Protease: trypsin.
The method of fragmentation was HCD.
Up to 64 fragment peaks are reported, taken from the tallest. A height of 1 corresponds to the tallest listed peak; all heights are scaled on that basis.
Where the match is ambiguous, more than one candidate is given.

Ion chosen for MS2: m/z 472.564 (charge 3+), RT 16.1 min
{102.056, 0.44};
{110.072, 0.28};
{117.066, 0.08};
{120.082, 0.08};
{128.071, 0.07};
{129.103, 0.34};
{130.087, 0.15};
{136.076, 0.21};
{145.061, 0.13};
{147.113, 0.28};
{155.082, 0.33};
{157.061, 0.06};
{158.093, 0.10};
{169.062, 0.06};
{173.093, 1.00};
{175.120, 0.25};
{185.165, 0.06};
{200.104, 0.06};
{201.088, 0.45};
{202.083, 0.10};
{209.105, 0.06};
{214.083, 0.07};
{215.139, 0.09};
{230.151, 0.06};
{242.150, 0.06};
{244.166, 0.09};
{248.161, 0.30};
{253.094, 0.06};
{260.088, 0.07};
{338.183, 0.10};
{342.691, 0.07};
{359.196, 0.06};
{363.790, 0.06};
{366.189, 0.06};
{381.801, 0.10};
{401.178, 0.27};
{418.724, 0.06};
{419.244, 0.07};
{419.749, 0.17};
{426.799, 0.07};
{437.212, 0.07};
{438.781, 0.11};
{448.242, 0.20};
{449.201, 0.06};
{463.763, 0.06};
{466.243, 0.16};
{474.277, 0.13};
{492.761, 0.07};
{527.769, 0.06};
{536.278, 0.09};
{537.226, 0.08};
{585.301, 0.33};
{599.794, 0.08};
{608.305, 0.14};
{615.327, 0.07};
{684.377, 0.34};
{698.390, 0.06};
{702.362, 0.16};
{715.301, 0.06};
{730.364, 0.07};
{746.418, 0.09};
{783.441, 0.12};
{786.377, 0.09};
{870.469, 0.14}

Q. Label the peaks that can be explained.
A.
147.113 → y1
248.161 → y2
448.242 → y4
585.301 → y5
342.691 → y6(2+)
783.441 → y7
870.469 → y8
492.761 → y9(2+)
536.278 → y10(2+)
608.305 → y12(2+)
201.088 → b2
129.103 → y1-H2O
130.087 → y1-NH3
230.151 → y2-H2O
359.196 → y3-H2O
527.769 → y10-NH3(2+)
599.794 → y12-NH3(2+)
173.093 → a2
117.066 → internal GS-CO
145.061 → internal GS
202.083 → internal SN
209.105 → internal HA
102.056 → imm(E)
110.072 → imm(H)

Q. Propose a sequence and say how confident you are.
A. AEGSSNSVVHAETK (99%)